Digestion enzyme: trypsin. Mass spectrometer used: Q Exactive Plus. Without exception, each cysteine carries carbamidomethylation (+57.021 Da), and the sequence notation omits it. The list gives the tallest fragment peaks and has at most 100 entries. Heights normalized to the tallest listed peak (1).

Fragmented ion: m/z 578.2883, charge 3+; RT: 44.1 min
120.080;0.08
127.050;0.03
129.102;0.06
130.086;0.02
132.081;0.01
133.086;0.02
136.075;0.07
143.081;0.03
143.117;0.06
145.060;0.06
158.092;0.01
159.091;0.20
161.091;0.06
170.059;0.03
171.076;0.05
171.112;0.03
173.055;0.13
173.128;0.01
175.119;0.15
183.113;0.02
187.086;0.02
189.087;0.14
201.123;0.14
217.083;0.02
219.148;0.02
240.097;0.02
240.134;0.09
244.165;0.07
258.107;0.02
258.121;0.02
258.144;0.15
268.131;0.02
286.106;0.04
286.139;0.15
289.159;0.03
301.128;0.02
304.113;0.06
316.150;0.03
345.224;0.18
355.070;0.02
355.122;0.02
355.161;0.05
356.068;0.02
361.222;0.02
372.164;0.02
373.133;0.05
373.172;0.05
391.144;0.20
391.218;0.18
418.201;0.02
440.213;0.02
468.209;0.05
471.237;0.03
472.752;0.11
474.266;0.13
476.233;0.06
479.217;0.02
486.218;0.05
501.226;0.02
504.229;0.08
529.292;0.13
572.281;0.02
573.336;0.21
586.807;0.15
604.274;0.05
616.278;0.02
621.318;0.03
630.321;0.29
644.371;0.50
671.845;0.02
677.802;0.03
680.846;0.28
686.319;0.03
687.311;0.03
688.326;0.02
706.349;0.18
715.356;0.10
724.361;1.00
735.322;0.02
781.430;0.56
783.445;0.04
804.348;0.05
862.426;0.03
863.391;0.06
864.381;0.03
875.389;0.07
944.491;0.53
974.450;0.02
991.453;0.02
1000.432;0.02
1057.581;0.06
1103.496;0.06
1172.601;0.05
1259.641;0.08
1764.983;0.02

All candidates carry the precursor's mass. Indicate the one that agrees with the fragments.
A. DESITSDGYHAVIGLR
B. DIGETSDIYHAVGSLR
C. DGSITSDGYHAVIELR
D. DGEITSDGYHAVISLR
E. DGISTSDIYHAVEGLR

E - DGISTSDIYHAVEGLR. For the b and y ions, the match counts are 2 for A, 3 for B, 10 for C, 2 for D and 20 for E.

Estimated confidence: 99%
Fragment ions:
- 175.119: y1
- 345.224: y3
- 474.266: y4
- 573.336: y5
- 644.371: y6
- 781.430: y7
- 391.218: y7++
- 944.491: y8
- 472.752: y8++
- 1057.581: y9
- 529.292: y9++
- 1172.601: y10
- 586.807: y10++
- 1259.641: y11
- 630.321: y11++
- 680.846: y12++
- 724.361: y13++
- 173.055: b2
- 286.139: b3
- 373.172: b4
- 158.092: y1-NH3
- 621.318: y11-H2O++
- 671.845: y12-H2O++
- 715.356: y13-H2O++
- 268.131: b3-H2O
- 355.161: b4-H2O
- 145.060: a2
- 258.144: a3
- 572.281: p-H2O+++
- 143.117: internal-GI-CO
- 161.091: internal-ST-CO
- 171.076: internal-ST-H2O
- 171.112: internal-GI
- 173.128: internal-IS-CO
- 183.113: internal-IS-H2O
- 189.087: internal-ST
- 201.123: internal-IS
- 301.128: internal-YH
- 304.113: internal-TSD
- 316.150: internal-SDI
- 372.164: internal-YHA
- 391.144: internal-STSD
- 471.237: internal-YHAV
- 136.075: immonium Y